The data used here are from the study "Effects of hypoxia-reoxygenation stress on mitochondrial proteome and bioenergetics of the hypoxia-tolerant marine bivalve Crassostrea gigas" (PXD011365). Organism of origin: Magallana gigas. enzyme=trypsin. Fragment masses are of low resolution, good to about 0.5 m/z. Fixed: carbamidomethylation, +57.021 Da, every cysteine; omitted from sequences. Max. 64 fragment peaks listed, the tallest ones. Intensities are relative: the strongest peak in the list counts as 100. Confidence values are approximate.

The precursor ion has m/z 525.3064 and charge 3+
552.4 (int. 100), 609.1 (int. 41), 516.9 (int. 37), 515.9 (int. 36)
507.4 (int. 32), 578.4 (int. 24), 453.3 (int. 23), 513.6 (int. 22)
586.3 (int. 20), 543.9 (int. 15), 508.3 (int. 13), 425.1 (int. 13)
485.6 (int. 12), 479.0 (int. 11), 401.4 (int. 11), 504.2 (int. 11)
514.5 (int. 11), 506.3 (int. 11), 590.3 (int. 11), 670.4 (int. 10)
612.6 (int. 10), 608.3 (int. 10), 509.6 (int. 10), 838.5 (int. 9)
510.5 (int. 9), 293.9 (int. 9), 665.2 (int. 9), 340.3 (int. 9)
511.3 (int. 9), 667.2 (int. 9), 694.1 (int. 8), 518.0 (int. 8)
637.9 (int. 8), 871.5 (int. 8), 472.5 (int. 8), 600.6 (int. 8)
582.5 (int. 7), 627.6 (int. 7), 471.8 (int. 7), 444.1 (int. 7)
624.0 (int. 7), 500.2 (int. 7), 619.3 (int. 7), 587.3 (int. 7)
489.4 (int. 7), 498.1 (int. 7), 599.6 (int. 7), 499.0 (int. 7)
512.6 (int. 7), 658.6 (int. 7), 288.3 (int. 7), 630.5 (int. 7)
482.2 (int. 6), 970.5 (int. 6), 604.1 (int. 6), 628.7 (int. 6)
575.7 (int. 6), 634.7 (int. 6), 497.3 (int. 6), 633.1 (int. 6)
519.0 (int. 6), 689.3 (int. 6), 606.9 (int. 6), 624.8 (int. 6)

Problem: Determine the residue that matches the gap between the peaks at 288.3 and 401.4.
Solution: Observed 113.1, residue mass 113.1, matched to leucine or isoleucine (L/I).

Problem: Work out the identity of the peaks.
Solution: 288.3 [y2+ +LR]; 401.4 [y3+ +L]; 586.3 [y5+ +NA]; 293.9 [y5++]; 516.9 [y9++]; 552.4 [y10++ +A]; 609.1 [y11++ +L]; 453.3 [b4-H2O+]; 871.5 [b8-H2O+]; 578.4 [b11-H2O++]; 340.3 [b6++ or b3-H2O+]

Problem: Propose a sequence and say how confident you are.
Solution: EDLLAHPLVNALLR (99%)

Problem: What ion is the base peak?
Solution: m/z 552.4 is y10++: the last 10 residues (AHPLVNALLR), charge 2+.

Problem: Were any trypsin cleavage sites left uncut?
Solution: Zero missed sites.